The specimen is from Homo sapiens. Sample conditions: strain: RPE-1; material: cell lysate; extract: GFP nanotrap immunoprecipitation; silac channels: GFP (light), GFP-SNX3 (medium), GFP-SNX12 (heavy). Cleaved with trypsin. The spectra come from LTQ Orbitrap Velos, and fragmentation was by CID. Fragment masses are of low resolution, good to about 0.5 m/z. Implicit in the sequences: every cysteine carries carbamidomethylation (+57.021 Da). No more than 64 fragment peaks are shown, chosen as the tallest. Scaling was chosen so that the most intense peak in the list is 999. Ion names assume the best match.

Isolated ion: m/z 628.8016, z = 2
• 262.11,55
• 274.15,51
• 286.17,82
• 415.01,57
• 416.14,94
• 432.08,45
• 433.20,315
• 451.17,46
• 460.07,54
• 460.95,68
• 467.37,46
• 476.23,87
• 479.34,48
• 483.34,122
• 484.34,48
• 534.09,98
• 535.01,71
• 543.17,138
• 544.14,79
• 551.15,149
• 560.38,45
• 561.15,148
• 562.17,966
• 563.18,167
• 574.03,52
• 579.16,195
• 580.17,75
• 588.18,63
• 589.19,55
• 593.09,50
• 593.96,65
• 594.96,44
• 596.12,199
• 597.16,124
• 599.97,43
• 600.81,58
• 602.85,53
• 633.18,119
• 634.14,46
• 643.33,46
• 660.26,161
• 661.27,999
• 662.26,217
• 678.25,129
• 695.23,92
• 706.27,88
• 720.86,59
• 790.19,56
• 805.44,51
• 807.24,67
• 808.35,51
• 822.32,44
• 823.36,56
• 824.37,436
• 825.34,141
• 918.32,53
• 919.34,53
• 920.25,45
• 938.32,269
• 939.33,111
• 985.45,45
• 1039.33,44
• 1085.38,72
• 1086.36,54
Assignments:
| m/z | ion |
|---|---|
| 286.17 | y2 |
| 416.14 | b4-17 or y3-17 |
| 433.20 | y3 or b4 |
| 543.17 | y8^2 |
| 562.17 | y4 |
| 563.18 | y4 isotope |
| 579.16 | b5-17 |
| 580.17 | b5-17 isotope |
| 596.12 | b5 |
| 643.33 | y5-18 |
| 661.27 | y5 |
| 662.26 | y5 isotope |
| 678.25 | b6-17 |
| 695.23 | b6 |
| 824.37 | y6 |
| 825.34 | y6 isotope |
| 938.32 | y7 |
| 939.33 | y7 isotope |
| 1085.38 | y8 |
| 1086.36 | y8 isotope |
Peptide: GNFNYVEFTR(+10)
Confidence: 99%
Calculated monoisotopic mass: 1255.5861 Da
Bonds covered: 6 of 9
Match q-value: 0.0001
Protein: Myosin regulatory light polypeptide 9 (MYL9, P24844)
Species: Homo sapiens
Residues whose order the peaks leave open: G1-N2, E7-F8, T9-R10